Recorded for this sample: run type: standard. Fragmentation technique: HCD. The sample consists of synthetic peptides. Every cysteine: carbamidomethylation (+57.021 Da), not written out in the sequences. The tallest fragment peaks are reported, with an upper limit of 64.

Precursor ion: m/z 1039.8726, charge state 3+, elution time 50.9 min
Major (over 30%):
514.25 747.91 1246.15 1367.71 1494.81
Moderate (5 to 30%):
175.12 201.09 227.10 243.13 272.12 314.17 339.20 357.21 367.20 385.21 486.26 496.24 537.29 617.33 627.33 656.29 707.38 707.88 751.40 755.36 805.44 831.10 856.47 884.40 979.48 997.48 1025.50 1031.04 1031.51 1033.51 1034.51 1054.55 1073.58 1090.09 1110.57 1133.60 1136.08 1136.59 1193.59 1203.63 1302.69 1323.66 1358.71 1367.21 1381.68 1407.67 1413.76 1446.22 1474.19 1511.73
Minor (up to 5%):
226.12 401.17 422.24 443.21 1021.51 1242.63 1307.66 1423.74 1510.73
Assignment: EAAIELPESVQDVEIPPNIPSVQLKMDR, probability 90%
Modifications: none
Molecular formula: C136H225N35O46S
Monoisotopic mass: 3116.6064 Da
Precursor mass error: -3.3 ppm
Intensity explained: 68%
Bonds covered: 10 of 27
Neutral mass: 3116.596 Da
Residues whose order the peaks leave open: E1-A2, P7-V13, P16-I19, P20-D27
Peak annotations: 175.12 is y1 +R, 1073.58 is y9, 537.29 is y9^2+, 1494.81 is y13, 747.91 is y13^2+, 1246.15 is y22^2+, 1302.69 is y23^2+ +L, 1367.21 is y24^2+ +E, 1423.74 is y25^2+ +I, 201.09 is b2 +EA, 272.12 is b3 +A, 385.21 is b4 +I, 514.25 is b5 +E, 627.33 is b6 +L, 1381.68 is b13, 1510.73 is b14 +E, 1031.04 is y18-H2O^2+, 1358.71 is y24-NH3^2+, 367.20 is b4-H2O, 496.24 is b5-H2O, 357.21 is a4, 486.26 is a5, 227.10 is internal-PE, 243.13 is internal-IE, 314.17 is internal-AIE, 422.24 is internal-IPPN, 656.29 is internal-PESVQD, 1367.71 is y24^2+ 13C, 1511.73 is b14 13C